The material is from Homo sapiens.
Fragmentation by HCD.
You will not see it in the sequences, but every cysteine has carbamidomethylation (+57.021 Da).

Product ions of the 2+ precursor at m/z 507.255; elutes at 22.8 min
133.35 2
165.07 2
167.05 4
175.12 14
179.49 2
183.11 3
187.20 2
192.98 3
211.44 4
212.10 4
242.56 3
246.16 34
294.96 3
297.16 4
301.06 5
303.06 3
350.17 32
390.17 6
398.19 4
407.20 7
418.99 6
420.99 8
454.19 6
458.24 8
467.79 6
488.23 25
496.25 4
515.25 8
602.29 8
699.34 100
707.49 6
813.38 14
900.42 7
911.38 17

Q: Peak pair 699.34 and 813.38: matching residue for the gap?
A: Between the peaks lies a gap of 114.04, matching asparagine (N), for which the residue mass is 114.04.

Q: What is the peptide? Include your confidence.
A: LSNPSGPDAR
Posterior probability: 99%

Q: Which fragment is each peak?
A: y1 = 175.12; b2-H2O = 183.11; internal-NP = 212.10; y2 = 246.16; b3-H2O = 297.16; y7++ = 350.17; y8-H2O++ = 398.19; y8++ = 407.20; y4 = 458.24; y5 = 515.25; y6 = 602.29; y7 = 699.34; y8 = 813.38; y9 = 900.42